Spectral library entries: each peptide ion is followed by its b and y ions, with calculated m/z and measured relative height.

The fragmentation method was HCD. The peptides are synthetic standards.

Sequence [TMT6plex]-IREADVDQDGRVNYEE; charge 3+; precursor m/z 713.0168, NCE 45
peak 148.060 12 "y1"
peak 250.181 14 "b2^2"
peak 314.703 11 "b3^2"
peak 343.254 11 "b1"
peak 350.221 6 "b4^2"
peak 407.735 100 "b5^2"
peak 457.269 5 "b6^2"
peak 499.355 2 "b2"
peak 514.782 56 "b7^2"
peak 578.812 8 "b8^2"
peak 628.398 2 "b3"
peak 636.325 17 "b9^2"
peak 664.836 5 "b10^2"
peak 699.435 3 "b4"
peak 742.886 1 "b11^2"
peak 814.462 15 "b5"
peak 849.442 2 "b13^2"
peak 866.400 22 "y7"
peak 913.530 2 "b6"
peak 981.427 5 "y8"
peak 1028.557 7 "b7"
peak 1109.486 6 "y9"
peak 1271.643 2 "b9"
peak 1323.581 3 "y11"

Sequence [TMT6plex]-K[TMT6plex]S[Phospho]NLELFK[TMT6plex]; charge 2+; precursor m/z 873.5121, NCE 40
peak 376.276 100 "y1"
peak 523.344 42 "y2"
peak 587.428 40 "b1"
peak 636.428 38 "y3"
peak 765.471 14 "y4"
peak 878.555 13 "y5"
peak 992.598 14 "y6"

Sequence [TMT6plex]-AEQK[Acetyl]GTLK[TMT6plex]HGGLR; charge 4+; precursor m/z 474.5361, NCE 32
peak 175.119 5 "y1"
peak 270.156 9 "y5^2"
peak 299.526 3 "y6^3"
peak 301.207 4 "b1"
peak 337.220 3 "y7^3"
peak 345.224 2 "y3"
peak 364.711 11 "b4^2"
peak 370.903 4 "y8^3"
peak 389.910 7 "y9^3"
peak 393.221 3 "b5^2"
peak 402.246 16 "y4"
peak 430.250 15 "b2"
peak 443.745 2 "b6^2"
peak 446.612 8 "y10^3"
peak 448.785 25 "y6^2"
peak 452.947 2 "b8^3"
peak 489.298 5 "y11^3"
peak 498.633 4 "b9^3"
peak 505.327 23 "y7^2"
peak 517.640 1 "b10^3"
peak 539.305 15 "y5"
peak 555.851 24 "y8^2"
peak 558.308 17 "b3"
peak 574.342 7 "b12^3"
peak 584.362 100 "y9^2"
peak 669.414 14 "y10^2"
peak 678.916 8 "b8^2"
peak 728.414 4 "b4"
peak 785.435 3 "b5"
peak 886.483 2 "b6"
peak 999.567 1 "b7"

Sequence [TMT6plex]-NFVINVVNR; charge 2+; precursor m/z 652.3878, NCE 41
peak 175.119 80 "y1"
peak 289.162 12 "y2"
peak 344.213 60 "b1"
peak 388.230 10 "y3"
peak 487.299 10 "y4"
peak 491.282 87 "b2"
peak 590.350 100 "b3"
peak 601.342 14 "y5"
peak 703.434 58 "b4"
peak 714.426 21 "y6"
peak 813.494 17 "y7"
peak 817.477 85 "b5"
peak 916.545 19 "b6"
peak 960.562 15 "y8"
peak 1015.614 3 "b7"